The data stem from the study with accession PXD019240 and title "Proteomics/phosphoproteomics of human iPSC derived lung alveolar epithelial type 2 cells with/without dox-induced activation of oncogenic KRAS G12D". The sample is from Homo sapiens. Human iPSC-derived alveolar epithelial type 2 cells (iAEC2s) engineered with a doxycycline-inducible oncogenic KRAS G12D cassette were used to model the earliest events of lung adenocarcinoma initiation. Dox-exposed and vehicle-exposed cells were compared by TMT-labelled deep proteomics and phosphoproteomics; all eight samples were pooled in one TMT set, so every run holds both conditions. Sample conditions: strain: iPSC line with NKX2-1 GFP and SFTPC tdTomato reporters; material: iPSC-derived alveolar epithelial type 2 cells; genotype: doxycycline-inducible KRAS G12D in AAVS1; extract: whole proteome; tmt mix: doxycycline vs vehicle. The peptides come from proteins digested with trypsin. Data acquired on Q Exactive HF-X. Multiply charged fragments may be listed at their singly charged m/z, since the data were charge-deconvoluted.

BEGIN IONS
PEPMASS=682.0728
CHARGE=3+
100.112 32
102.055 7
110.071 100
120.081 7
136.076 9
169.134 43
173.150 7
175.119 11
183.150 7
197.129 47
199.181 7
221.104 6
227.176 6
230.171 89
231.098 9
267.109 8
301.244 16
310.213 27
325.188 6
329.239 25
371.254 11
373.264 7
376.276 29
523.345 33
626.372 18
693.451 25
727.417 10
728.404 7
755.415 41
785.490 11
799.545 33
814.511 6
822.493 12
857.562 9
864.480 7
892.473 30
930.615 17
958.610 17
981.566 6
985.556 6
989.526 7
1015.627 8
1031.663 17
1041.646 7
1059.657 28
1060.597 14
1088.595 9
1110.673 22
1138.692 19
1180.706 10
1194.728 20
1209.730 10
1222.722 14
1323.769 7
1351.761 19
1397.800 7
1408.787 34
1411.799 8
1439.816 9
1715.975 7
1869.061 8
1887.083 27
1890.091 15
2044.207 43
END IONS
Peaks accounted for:
m/z 376.276: y1+
m/z 523.345: y2+
m/z 693.451: y4+
m/z 822.493: y5+
m/z 985.556: y6+
m/z 1715.975: y11+
m/z 329.239: b1+
m/z 857.562: b4+
m/z 958.610: b5+
m/z 1059.657: b6+
m/z 1222.722: b7+
m/z 1351.761: b8+
m/z 1408.787: b9+
m/z 1041.646: b6-H2O+
m/z 301.244: a1+
m/z 930.615: a5+
m/z 1031.663: a6+
m/z 1194.728: a7+
m/z 1323.769: a8+
m/z 2044.207: parent+
m/z 102.055: imm. E
m/z 120.081: imm. F
m/z 136.076: imm. Y
m/z 230.171: intact tag
Matches: {"[TMT6plex]-VK[TMT6plex]NGTTYEGIFK[TMT6plex]": "secure, 99%"}
Modifications: a TMT 6/10/11-plex tag on the N-terminus, a TMT 6/10/11-plex tag on K2 and a TMT 6/10/11-plex tag on K12 | Formula: C86[13C]12H157N18[15N]3O25 | Intensity explained: 42% | Source protein: Ataxin-2-like protein (ATXN2L, Q8WWM7) | Location: 139-150 | Organism: Homo sapiens | Neutral mass: 2043.197 Da | Order not shown by the fragments: K2-G4